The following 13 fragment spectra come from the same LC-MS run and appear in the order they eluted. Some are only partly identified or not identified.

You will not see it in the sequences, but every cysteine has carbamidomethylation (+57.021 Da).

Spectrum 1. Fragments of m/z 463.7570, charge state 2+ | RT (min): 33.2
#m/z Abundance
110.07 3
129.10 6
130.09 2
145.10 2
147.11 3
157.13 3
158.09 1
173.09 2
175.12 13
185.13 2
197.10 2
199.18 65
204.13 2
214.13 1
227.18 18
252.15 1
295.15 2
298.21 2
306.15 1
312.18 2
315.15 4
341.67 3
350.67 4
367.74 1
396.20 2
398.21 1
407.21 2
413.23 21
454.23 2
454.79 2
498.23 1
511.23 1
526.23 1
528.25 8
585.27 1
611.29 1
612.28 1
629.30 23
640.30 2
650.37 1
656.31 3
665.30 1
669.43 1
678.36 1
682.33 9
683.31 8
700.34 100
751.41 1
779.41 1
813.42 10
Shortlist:
1) LIATDTHR, very strong
Elemental formula: C39H67N13O13
Order not fixed by the main ion series: none
Labelled peaks:
110.07  imm(H)
145.10  AT-CO internal
157.13  IA-CO internal
158.09  y(1)-NH3
173.09  AT internal
175.12  y(1)
185.13  IA internal
199.18  a(2)
227.18  b(2)
295.15  y(2)-NH3
298.21  b(3)
306.15  y(5)-H2O++
312.18  y(2)
315.15  y(5)++
341.67  y(6)-H2O++
350.67  y(6)++
396.20  y(3)-NH3
398.21  y(7)-H2O++
407.21  y(7)++
413.23  y(3)
511.23  y(4)-NH3
528.25  y(4)
611.29  y(5)-H2O
612.28  y(5)-NH3
629.30  y(5)
682.33  y(6)-H2O
683.31  y(6)-NH3
700.34  y(6)
813.42  y(7)

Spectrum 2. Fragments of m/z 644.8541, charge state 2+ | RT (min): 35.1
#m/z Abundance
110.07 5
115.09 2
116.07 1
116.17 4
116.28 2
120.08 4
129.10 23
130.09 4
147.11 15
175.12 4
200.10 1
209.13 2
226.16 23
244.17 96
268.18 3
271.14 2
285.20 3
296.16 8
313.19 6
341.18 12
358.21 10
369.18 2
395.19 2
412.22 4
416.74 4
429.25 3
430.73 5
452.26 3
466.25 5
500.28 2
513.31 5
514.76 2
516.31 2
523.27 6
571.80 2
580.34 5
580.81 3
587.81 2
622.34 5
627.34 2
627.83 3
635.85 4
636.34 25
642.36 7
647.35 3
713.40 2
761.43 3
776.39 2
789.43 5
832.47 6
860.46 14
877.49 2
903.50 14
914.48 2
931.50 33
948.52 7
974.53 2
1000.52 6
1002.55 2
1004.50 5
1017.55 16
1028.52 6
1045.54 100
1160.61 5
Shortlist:
1) KQQKEVNWTK, strong
Elemental formula: C57H93N17O17
Order not fixed by the main ion series: Q2-K4, V6-T9
Labelled peaks:
129.10  y(1)-H2O
130.09  y(1)-NH3
147.11  y(1)
513.31  b(4)
571.80  b(9)++
580.81  y(9)++
635.85  precursor-H2O++
636.34  precursor-NH3++
642.36  b(5)
647.35  y(5)
776.39  y(6)
1160.61  y(9)

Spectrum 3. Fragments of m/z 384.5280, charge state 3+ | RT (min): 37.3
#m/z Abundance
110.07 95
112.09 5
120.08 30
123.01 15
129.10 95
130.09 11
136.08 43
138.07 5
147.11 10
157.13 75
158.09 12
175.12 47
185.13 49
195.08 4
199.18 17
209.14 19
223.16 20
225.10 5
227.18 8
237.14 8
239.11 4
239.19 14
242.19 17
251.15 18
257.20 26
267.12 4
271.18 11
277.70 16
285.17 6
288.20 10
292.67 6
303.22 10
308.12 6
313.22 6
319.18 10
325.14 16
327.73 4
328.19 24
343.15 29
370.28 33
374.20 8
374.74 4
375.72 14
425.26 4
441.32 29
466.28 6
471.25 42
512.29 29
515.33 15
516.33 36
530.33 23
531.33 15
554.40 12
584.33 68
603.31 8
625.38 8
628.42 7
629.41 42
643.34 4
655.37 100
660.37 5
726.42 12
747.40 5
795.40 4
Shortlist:
1) QEFSEVEKR, strong
Elemental formula: C49H78N14O18
Order not fixed by the main ion series: Q1-F3, V6-E7
Labelled peaks:
112.09  imm(R-NH3)
120.08  imm(F)
158.09  y(1)-NH3
175.12  y(1)
303.22  y(2)
374.20  y(6)++
531.33  y(4)
643.34  y(5)-NH3
660.37  y(5)
747.40  y(6)

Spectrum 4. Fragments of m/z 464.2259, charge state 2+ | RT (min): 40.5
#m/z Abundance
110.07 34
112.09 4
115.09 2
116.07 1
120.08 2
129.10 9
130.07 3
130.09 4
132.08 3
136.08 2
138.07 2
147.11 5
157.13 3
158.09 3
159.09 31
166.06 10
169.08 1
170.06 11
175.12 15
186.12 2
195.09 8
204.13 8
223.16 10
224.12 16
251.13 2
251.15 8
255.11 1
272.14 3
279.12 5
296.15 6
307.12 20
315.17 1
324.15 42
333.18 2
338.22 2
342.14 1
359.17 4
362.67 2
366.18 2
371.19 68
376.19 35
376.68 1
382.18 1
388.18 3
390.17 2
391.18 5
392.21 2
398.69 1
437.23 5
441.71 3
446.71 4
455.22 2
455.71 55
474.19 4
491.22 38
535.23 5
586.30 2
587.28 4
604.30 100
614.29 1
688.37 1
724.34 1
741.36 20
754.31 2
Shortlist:
1) WHLDSNR, very strong
Elemental formula: C40H58N14O12
Order not fixed by the main ion series: S5-N6
Labelled peaks:
110.07  imm(H)
112.09  imm(R-NH3)
158.09  y(1)-NH3
159.09  imm(W)
175.12  y(1)
223.16  HL-CO internal
251.15  HL internal
272.14  y(2)-NH3
296.15  a(2)
324.15  b(2)
359.17  y(3)-NH3
362.67  y(6)-NH3++
366.18  HLD internal
371.19  y(6)++
376.19  y(3)
437.23  b(3)
455.22  precursor-H2O++
455.71  precursor-NH3++
474.19  y(4)-NH3
491.22  y(4)
586.30  y(5)-H2O
587.28  y(5)-NH3
604.30  y(5)
724.34  y(6)-NH3
741.36  y(6)

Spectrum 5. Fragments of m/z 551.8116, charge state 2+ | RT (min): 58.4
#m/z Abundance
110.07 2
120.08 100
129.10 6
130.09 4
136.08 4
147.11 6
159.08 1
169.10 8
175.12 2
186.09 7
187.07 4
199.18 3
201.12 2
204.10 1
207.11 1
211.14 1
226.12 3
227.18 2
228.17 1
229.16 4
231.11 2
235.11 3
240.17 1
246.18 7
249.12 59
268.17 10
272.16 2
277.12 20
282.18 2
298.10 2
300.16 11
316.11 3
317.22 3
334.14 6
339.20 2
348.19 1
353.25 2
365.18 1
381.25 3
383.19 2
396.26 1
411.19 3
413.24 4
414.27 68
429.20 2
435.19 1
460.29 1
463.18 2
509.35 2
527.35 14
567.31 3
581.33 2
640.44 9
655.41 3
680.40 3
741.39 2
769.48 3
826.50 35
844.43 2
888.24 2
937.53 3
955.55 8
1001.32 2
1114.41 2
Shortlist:
1) FEGEILPAVK, very strong
Elemental formula: C52H83N11O15
Order not fixed by the main ion series: none
Labelled peaks:
120.08  imm(F)
129.10  y(1)-H2O
130.09  y(1)-NH3
147.11  y(1)
159.08  EG-CO internal
169.10  PA internal
187.07  EG internal
199.18  IL-CO internal
211.14  LP internal
227.18  IL internal
228.17  y(2)-H2O
229.16  y(2)-NH3
246.18  y(2)
249.12  a(2)
268.17  PAV internal
277.12  b(2)
282.18  LPA internal
298.10  EGE-H2O internal
300.16  GEI internal
316.11  EGE internal
317.22  y(3)
334.14  b(3)
381.25  LPAV internal
396.26  y(4)-H2O
413.24  GEIL internal
414.27  y(4)
429.20  EGEI internal
435.19  a(4)
463.18  b(4)
527.35  y(5)
640.44  y(6)
769.48  y(7)
826.50  y(8)
937.53  y(9)-H2O
955.55  y(9)

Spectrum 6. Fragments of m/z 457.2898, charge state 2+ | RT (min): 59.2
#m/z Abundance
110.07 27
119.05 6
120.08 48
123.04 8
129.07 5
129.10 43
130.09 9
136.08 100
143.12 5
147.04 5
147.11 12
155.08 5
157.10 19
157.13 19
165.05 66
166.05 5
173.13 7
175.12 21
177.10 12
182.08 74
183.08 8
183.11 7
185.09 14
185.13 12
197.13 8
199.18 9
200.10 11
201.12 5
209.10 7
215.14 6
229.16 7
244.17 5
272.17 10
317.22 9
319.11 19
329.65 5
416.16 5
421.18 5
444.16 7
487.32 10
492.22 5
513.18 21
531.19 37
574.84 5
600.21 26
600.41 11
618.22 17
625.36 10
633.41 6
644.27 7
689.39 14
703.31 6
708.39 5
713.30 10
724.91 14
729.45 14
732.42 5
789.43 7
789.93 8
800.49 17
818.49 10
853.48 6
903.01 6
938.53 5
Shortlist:
1) LAELGLGLK, strong
Elemental formula: C42H76N10O12
Order not fixed by the main ion series: G5-L6, G7-L8
Labelled peaks:
129.10  y(1)-H2O
130.09  y(1)-NH3
147.11  y(1)
157.13  a(2)
185.13  b(2)
244.17  y(5)++
317.22  y(3)
487.32  y(5)
600.41  y(6)
729.45  y(7)
800.49  y(8)

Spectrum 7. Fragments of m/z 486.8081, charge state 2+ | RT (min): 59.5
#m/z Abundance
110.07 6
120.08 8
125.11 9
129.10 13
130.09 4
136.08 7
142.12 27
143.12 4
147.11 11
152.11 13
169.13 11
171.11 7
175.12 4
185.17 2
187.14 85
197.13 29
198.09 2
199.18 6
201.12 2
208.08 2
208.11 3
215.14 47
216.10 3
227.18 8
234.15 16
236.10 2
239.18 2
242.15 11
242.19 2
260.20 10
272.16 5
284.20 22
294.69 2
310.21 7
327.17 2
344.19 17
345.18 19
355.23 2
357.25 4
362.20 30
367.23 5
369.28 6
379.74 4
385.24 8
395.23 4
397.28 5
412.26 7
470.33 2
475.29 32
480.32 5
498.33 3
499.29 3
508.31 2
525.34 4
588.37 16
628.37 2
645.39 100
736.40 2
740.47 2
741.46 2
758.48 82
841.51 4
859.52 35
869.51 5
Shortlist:
1) LTLGLIQSK, weak
2) LTIGLIQSK, weak
Mass alone cannot separate the I and L versions.
Labelled peaks under the best match:
129.10  y(1)-H2O
130.09  y(1)-NH3
143.12  LG-CO internal
147.11  y(1)
171.11  LG internal
187.14  a(2)
197.13  b(2)-H2O
198.09  QS-H2O internal
199.18  LI-CO internal
215.14  b(2)
216.10  QS internal
227.18  LI internal
234.15  y(2)
242.15  IQ internal
272.16  TLG internal
284.20  LGL internal
294.69  y(5)++
310.21  b(3)-H2O
344.19  y(3)-H2O
345.18  y(3)-NH3
355.23  LIQ internal
357.25  a(4)
362.20  y(3)
367.23  b(4)-H2O
379.74  y(7)++
385.24  b(4)
397.28  LGLI internal
412.26  GLIQ internal
470.33  a(5)
475.29  y(4)
480.32  b(5)-H2O
498.33  b(5)
588.37  y(5)
645.39  y(6)
740.47  y(7)-H2O
741.46  y(7)-NH3
758.48  y(7)
841.51  y(8)-H2O
859.52  y(8)

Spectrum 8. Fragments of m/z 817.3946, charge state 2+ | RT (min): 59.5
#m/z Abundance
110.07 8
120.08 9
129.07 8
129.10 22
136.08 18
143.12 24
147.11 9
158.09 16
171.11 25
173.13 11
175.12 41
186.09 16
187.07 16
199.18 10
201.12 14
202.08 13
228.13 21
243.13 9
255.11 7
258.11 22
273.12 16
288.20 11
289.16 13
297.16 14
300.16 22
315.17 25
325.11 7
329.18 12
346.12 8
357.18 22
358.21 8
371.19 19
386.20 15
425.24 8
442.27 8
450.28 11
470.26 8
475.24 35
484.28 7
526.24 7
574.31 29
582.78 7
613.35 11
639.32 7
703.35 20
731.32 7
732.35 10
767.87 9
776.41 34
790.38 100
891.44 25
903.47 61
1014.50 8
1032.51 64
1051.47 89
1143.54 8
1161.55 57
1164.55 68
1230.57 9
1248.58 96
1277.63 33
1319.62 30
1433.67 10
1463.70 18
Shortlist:
1) LSNASEEISEVWNR, very strong
Elemental formula: C69H108N20O26
Order not fixed by the main ion series: L1-S2
Labelled peaks:
158.09  y(1)-NH3
173.13  a(2)
175.12  y(1)
186.09  NA internal
201.12  b(2)
202.08  SN internal
243.13  EI internal
255.11  SNA-H2O internal
273.12  SNA internal
289.16  y(2)
297.16  b(3)-H2O
315.17  b(3)
346.12  SEE internal
358.21  a(4)
386.20  b(4)
475.24  y(3)
574.31  y(4)
703.35  y(5)
731.32  b(7)
790.38  y(6)
903.47  y(7)
1014.50  y(8)-H2O
1032.51  y(8)
1143.54  y(9)-H2O
1161.55  y(9)
1230.57  y(10)-H2O
1248.58  y(10)
1319.62  y(11)
1433.67  y(12)

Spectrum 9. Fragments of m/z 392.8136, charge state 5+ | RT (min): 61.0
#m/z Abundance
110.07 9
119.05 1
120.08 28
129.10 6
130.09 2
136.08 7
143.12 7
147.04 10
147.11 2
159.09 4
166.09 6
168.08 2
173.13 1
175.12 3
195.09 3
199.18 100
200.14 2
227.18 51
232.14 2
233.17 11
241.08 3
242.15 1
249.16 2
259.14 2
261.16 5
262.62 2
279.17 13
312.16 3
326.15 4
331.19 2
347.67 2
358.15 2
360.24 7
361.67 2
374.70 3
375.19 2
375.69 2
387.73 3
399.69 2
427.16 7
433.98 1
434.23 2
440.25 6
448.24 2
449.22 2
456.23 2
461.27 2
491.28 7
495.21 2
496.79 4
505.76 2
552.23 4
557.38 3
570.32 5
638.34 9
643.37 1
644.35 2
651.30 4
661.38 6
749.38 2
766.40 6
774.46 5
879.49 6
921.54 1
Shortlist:
1) AVGHGYHVFILQFMKGR, very strong
Elemental formula: C92H138N26O20S
Order not fixed by the main ion series: A1-H7
Labelled peaks:
110.07  imm(H)
120.08  imm(F)
136.08  imm(Y)
143.12  a(2)
175.12  y(1)
200.14  a(3)
232.14  y(2)
358.15  HGY internal
360.24  y(3)
361.67  b(7)++
375.19  y(6)-NH3++
440.25  y(7)++
491.28  y(4)
495.21  HGYH internal
496.79  y(8)++
570.32  y(9)++
638.34  y(5)
749.38  y(6)-NH3
766.40  y(6)
879.49  y(7)

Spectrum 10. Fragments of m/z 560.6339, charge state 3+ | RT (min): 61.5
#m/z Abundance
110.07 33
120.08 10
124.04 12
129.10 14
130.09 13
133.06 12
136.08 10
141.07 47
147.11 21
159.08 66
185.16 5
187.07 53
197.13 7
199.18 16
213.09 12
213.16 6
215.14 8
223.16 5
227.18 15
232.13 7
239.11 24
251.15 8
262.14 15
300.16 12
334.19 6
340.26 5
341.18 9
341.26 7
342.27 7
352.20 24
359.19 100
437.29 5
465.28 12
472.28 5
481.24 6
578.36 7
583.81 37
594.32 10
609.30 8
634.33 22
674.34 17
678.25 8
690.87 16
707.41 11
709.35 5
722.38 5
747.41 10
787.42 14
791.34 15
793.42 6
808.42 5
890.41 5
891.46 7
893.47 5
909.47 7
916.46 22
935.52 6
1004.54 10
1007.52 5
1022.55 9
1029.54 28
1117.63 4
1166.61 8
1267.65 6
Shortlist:
1) GEILTHLELDSLPDK, very strong
Elemental formula: C74H122N18O26
Order not fixed by the main ion series: G1-E2, D10-S11
Labelled peaks:
110.07  imm(H)
129.10  y(1)-H2O
130.09  y(1)-NH3
147.11  y(1)
159.08  a(2)
187.07  b(2)
197.13  LT-H2O internal
199.18  IL-CO internal
213.09  PD internal
215.14  LT internal
223.16  HL-CO internal
227.18  IL internal
239.11  TH internal
251.15  HL internal
262.14  y(2)
300.16  b(3)
334.19  LTH-H2O internal
341.18  y(3)-H2O
352.20  LTH internal
359.19  y(3)
465.28  ILTH internal
472.28  y(4)
481.24  THLE internal
583.81  y(10)++
634.33  y(11)++
674.34  y(6)
690.87  y(12)++
747.41  y(13)++
787.42  y(7)
893.47  b(8)
916.46  y(8)
1029.54  y(9)
1166.61  y(10)
1267.65  y(11)

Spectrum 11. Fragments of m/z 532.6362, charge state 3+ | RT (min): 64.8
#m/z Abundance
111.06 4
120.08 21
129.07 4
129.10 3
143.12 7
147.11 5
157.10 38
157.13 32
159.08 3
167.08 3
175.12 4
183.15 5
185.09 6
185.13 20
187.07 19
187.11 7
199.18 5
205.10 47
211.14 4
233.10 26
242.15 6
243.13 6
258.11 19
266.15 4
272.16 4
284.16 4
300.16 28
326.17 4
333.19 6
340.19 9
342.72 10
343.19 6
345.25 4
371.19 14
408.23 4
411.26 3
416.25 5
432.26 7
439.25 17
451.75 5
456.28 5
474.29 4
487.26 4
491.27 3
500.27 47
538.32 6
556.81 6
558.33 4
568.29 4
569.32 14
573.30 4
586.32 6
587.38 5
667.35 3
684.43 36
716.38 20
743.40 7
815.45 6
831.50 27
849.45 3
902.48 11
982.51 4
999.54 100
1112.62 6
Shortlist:
1) IAGELLPSVFHVSAR, very strong
Elemental formula: C73H118N20O20
Order not fixed by the main ion series: I1-A2, S13-A14
Labelled peaks:
120.08  imm(F)
129.07  AG internal
157.10  PS-CO internal
157.13  a(2)
159.08  SA internal
167.08  PS-H2O internal
175.12  y(1)
183.15  LP-CO internal
185.09  PS internal
185.13  b(2)
187.07  GE internal
187.11  SV internal
211.14  LP internal
242.15  b(3)
243.13  EL internal
258.11  AGE internal
266.15  PSV-H2O internal
284.16  PSV internal
300.16  GEL internal
333.19  y(3)
343.19  a(4)
371.19  b(4)
408.23  y(7)++
411.26  LLPS internal
432.26  y(4)
451.75  y(8)++
491.27  y(9)-H2O++
500.27  y(9)++
556.81  y(10)++
568.29  PSVFH internal
569.32  y(5)
667.35  PSVFHV internal
716.38  y(6)
815.45  y(7)
902.48  y(8)
982.51  y(9)-NH3
999.54  y(9)
1112.62  y(10)

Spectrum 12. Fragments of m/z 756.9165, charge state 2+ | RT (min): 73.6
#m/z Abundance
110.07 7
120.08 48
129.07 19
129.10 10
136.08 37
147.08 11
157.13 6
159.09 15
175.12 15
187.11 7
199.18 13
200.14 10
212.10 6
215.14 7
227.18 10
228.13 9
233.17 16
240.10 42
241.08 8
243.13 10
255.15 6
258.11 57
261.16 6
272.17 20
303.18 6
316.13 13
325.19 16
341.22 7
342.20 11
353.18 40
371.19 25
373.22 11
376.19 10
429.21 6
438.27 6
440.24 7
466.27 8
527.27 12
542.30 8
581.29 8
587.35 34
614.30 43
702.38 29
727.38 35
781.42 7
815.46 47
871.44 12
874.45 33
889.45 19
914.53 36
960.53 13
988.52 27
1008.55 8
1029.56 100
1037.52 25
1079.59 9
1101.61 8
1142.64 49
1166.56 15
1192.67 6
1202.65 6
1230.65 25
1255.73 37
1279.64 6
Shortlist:
1) EQLIDVLDTLTPR, very strong
Elemental formula: C66H113N17O23
Order not fixed by the main ion series: E1-Q2, T9-L10
Labelled peaks:
175.12  y(1)
199.18  LI-CO internal
215.14  TL internal
227.18  LI internal
240.10  b(2)-H2O
241.08  b(2)-NH3
255.15  y(2)-NH3
258.11  b(2)
272.17  y(2)
342.20  LID internal
353.18  b(3)-H2O
371.19  b(3)
373.22  y(3)
466.27  b(4)-H2O
581.29  b(5)-H2O
587.35  y(5)
702.38  y(6)
815.46  y(7)
914.53  y(8)
1029.56  y(9)
1142.64  y(10)
1255.73  y(11)
Probable second peptide in the scan: ANFREGLTVLEYFISSHGAR (3+, m/z 756.39): y(3) 303.18, y(4) 440.24, y(5) 527.27, y(6) 614.30, y(7) 727.38, y(8) 874.45, b(8) 889.45, b(9) 988.52, y(9) 1037.52, b(10) 1101.61, y(10) 1166.56, b(11) 1230.65, y(11) 1279.64

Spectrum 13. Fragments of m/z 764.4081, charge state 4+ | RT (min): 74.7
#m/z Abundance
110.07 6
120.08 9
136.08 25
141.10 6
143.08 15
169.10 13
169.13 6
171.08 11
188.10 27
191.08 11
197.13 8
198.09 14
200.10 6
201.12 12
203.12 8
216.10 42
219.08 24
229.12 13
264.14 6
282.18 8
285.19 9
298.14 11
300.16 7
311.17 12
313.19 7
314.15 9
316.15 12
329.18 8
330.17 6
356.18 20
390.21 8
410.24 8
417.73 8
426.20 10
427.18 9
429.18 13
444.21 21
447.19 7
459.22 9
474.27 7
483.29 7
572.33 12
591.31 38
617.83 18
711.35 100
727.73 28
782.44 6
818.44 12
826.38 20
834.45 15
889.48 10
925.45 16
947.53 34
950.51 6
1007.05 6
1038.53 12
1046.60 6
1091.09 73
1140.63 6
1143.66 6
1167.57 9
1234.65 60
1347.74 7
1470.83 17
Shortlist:
1) NTLDLSMVPALQSLSHLPVIVDPSHGTGR, very strong
Elemental formula: C133H220N38O42S
Order not fixed by the main ion series: N1-T2, L5-M7, P9-A10, S13-H16, P18-V19, P23-S24, G26-R29
Labelled peaks:
110.07  imm(H)
141.10  PA-CO internal
169.10  PA internal
169.13  VP-CO internal
188.10  a(2)
191.08  SM-CO internal
197.13  VP internal
198.09  b(2)-H2O
201.12  LS internal
216.10  b(2)
219.08  SM internal
229.12  LD internal
264.14  y(5)++
282.18  PAL internal
298.14  DLS-H2O internal
311.17  b(3)-H2O
316.15  DLS internal
329.18  b(3)
330.17  TLD internal
356.18  y(7)++
390.21  y(4)
410.24  PALQ internal
426.20  b(4)-H2O
427.18  b(4)-NH3
444.21  b(4)
447.19  DLSM internal
591.31  y(17)+++
617.83  y(12)++
711.35  y(7)
727.73  y(21)+++
826.38  y(8)
834.45  y(16)-NH3++
925.45  y(9)
950.51  y(18)++
1007.05  y(19)++
1038.53  y(10)
1091.09  y(21)++
1140.63  y(22)++
1234.65  y(12)
1347.74  y(13)
Probable second peptide in the scan: AAGIVAIDAPFVDYANIPAFEK (3+, m/z 764.74): b(2) 143.08, b(3) 200.10, b(4) 313.19, b(6) 483.29, b(9) 782.44, y(7) 818.44, y(8) 889.48, y(10) 1167.57

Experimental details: The protease here was trypsin. MS2 spectra: HCD, acquired on Orbitrap Exploris 480.